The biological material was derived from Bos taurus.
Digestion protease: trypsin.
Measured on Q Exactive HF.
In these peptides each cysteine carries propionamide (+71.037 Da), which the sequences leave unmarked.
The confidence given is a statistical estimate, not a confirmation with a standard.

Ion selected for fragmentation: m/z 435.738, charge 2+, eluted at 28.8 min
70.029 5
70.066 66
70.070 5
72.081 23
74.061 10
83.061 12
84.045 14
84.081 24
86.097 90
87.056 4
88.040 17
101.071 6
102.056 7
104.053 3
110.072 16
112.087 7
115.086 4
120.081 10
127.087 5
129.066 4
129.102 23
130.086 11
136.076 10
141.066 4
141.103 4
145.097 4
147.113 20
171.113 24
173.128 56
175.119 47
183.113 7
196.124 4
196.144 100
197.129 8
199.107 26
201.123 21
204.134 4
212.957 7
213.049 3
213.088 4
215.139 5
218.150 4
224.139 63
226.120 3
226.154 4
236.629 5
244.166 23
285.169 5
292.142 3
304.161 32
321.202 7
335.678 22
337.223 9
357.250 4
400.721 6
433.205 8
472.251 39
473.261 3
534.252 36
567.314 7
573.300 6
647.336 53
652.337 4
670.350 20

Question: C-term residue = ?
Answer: Arginine, symbol R.

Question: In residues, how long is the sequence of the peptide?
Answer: Number of residues: 8.

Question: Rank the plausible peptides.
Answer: SLPTPAER 0.98

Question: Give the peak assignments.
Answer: 70.066 = immonium P; 74.061 = immonium T; 84.045 = immonium E-H2O; 86.097 = immonium L/I; 102.056 = immonium E; 112.087 = immonium R-NH3; 173.128 = a2; 175.119 = y1; 183.113 = b2-H2O; 201.123 = b2; 236.629 = y4^2+; 304.161 = y2; 335.678 = y6^2+; 472.251 = y4; 567.314 = b6; 573.300 = y5; 652.337 = y6-H2O; 670.350 = y6

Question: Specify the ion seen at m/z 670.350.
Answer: The peak at m/z 670.350 is the ion y6, which here means the last 6 residues (PTPAER), charge 1+.

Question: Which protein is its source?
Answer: A-kinase anchoring protein 12 (AKAP12, A0A3Q1MSB2), residues 1290 to 1297.

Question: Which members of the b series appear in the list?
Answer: b2 and b6.

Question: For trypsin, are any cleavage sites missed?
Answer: No missed cleavages.